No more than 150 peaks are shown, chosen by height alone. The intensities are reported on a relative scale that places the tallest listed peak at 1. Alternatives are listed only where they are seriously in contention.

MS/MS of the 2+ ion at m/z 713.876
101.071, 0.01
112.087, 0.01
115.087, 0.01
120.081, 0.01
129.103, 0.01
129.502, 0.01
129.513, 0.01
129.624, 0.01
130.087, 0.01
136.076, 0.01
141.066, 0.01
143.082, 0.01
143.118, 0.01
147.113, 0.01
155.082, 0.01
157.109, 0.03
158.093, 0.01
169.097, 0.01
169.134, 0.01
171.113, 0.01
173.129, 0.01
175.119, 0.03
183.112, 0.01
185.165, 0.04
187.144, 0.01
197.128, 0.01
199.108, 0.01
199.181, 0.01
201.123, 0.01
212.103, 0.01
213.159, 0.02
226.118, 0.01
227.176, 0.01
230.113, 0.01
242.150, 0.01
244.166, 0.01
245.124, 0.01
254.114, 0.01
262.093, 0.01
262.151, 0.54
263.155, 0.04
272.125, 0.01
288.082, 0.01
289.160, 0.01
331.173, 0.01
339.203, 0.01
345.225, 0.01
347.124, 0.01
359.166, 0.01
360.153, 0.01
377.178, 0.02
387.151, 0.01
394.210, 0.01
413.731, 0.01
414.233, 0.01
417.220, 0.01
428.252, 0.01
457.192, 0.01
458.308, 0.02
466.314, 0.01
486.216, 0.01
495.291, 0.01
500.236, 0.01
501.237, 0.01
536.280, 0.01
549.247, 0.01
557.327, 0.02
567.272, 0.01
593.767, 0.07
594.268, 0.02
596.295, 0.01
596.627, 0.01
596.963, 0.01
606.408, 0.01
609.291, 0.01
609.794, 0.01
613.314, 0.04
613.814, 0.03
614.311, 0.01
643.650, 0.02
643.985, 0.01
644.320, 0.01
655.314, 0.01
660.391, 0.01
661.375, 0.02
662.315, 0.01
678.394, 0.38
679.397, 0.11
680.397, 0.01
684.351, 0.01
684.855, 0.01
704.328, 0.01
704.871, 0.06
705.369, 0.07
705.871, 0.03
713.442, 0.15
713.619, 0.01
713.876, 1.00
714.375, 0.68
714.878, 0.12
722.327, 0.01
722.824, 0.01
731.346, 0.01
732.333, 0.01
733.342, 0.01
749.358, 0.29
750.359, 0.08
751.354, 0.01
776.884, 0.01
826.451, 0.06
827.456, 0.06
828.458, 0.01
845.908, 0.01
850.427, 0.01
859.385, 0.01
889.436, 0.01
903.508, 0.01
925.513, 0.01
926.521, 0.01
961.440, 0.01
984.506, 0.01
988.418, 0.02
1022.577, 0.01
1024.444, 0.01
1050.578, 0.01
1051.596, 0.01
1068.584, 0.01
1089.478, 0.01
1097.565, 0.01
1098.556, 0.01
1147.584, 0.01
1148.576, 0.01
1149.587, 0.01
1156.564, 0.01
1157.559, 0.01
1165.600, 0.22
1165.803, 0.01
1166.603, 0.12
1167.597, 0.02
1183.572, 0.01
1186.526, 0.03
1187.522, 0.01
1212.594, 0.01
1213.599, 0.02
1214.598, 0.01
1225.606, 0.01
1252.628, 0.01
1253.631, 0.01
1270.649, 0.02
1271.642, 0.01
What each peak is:
parent++	713.88
parent++ iso1	714.38
y2	262.15
b6	678.39
y6	749.36
b10	1165.60
parent++ iso2	714.88
b10 iso1	1166.60
b6 iso1	679.40
y6 iso1	750.36
parent-NH3++	705.37
parent-H2O++	704.87
y2 iso1	263.16
int VL-CO	185.17
y1	175.12
y1-H2O	157.11
parent-NH3++ iso1	705.87
y3	377.18
y11	1270.65
b10 iso2	1167.60
int VL	213.16
b10-NH3	1148.58
immonium F	120.08
y11 iso1	1271.64
b9	1050.58
y3-H2O	359.17
b4	466.31
y10-NH3	1156.56
b8	903.51
b10-H2O	1147.58
immonium R-NH3	112.09
b6 iso2	680.40
b11	1252.63
y6-NH3	732.33
y8	961.44
y3-NH3	360.15
a9	1022.58
y10-NH3 iso1	1157.56
y6-H2O	731.35
int PV-CO	169.13
y2-NH3	245.12
int PV	197.13
y1-NH3	158.09
b11 iso1	1253.63
immonium Q	101.07
b10-NH3 iso1	1149.59
int PQ	226.12
Potential peptides:
1. RPVLPDPQFN[Deamidated]SR | high
Modifications: deamidation on N10; Chemical formula: C63H99N19O19; Precursor neutral mass: 1425.737 Da; Order not fixed by the main ion series: P2-L4, P5-D6, P7-Q8

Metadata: Sample conditions: organism: Synechococcus; treatment: cyanophage infection. Enzymatic digestion was performed using trypsin. Instrument: Q Exactive; fragmentation: HCD.